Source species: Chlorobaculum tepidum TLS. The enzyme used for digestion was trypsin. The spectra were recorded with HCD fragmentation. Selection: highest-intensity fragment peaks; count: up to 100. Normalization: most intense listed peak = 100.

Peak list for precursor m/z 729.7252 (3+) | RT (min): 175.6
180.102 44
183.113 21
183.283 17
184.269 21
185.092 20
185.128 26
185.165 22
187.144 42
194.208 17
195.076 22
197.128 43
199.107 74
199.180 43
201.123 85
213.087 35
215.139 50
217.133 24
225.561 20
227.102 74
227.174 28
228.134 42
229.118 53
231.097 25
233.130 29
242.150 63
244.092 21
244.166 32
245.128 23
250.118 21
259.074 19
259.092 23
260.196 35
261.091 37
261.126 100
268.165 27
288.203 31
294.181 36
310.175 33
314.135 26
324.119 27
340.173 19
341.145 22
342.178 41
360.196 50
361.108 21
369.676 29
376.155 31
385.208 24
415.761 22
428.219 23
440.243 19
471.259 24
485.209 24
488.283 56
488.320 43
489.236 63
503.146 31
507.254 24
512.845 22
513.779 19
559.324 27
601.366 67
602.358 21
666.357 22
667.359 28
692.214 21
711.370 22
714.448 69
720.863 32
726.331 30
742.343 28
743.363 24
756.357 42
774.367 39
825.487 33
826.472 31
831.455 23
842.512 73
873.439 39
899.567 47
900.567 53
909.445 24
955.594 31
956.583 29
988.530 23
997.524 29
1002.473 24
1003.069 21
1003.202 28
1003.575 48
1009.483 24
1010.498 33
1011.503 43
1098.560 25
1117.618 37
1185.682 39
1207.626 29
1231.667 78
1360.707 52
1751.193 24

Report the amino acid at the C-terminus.
Lysine, i.e. K.

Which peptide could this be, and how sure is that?
IM[Oxidation]VEPTSVEETIQILNNIK - confident

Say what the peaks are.
y_2 at 260.196, y_4 at 488.283, y_5 at 601.366, y_6 at 714.448, y_7 at 842.512, y_8 at 955.594, y_10 at 1185.682, b_2 at 261.126, b_3 at 360.196, b_4 at 489.236, b_7 at 774.367, b_8 at 873.439, b_9 at 1002.473, y_4-NH3 at 471.259, y_7-NH3 at 825.487, b_2-CH4SO at 197.128, b_7-H2O at 756.357, a_2 at 233.130, int(LNN) at 342.178, int(M[Oxidation]VE) at 376.155, int(PTSV) at 385.208

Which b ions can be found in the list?
b2, b3, b4, b7, b8 and b9.

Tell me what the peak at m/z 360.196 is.
Identity of m/z 360.196: b_3 - the first 3 residues (IMV), charge 1+.